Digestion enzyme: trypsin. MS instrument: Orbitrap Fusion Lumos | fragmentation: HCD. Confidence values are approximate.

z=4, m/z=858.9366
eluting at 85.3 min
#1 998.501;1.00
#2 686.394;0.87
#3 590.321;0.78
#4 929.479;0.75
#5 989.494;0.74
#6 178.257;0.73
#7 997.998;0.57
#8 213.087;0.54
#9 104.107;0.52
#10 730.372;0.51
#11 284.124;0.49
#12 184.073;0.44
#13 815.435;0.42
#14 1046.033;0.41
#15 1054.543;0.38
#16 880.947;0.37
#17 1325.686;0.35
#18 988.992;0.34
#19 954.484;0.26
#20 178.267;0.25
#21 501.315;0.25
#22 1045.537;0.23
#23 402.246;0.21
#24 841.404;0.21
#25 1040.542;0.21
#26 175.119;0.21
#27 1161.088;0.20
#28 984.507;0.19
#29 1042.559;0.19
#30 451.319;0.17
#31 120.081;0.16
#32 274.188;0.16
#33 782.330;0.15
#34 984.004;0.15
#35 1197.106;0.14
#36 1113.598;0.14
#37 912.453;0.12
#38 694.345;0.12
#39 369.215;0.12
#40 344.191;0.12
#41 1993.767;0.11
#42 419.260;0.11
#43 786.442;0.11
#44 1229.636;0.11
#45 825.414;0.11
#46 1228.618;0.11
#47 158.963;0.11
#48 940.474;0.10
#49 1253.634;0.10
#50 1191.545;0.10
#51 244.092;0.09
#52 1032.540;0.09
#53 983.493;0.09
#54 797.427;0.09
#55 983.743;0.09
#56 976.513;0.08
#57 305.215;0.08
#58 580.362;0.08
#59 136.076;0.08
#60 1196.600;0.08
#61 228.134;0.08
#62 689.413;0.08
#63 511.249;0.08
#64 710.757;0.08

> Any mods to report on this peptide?
Yes (a TMTpro tag on the N-terminus).

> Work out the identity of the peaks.
998.501	b15 2+ isotope
686.394	y6
590.321	b3
929.479	y8
989.494	b15-NH3 2+
997.998	b15 2+
213.087	int PD
284.124	int PDA
815.435	y7
1046.033	b16-NH3 2+
1054.543	b16 2+
880.947	b13 2+
1325.686	y12
988.992	b15-H2O 2+
954.484	b14 2+
501.315	y4
1045.537	b16-H2O 2+
402.246	y3
175.119	y1
1042.559	y9
120.081	immonium F
274.188	y2
1113.598	y10
912.453	y8-NH3
419.260	b1
786.442	b5
1228.618	y11
244.092	int EN
797.427	y7-H2O
305.215	cleaved tag
228.134	int LN
511.249	int PVAEN

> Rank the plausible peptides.
(tmtpro)-NGNPVAENFRVEEFSLPDALNEGQVQVR (0.90)

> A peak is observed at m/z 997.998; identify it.
For m/z 997.998, the assignment is b15 2+: the first 15 residues (NGNPVAENFRVEEFS), charge 2+.

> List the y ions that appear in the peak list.
y1, y2, y3, y4, y6, y7, y8, y9, y10, y11 and y12.

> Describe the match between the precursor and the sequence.
By calculation the m/z is 858.9421, which means an error of -6.4 ppm.

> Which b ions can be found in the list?
b1, b3, b5, b13, b14, b15 and b16.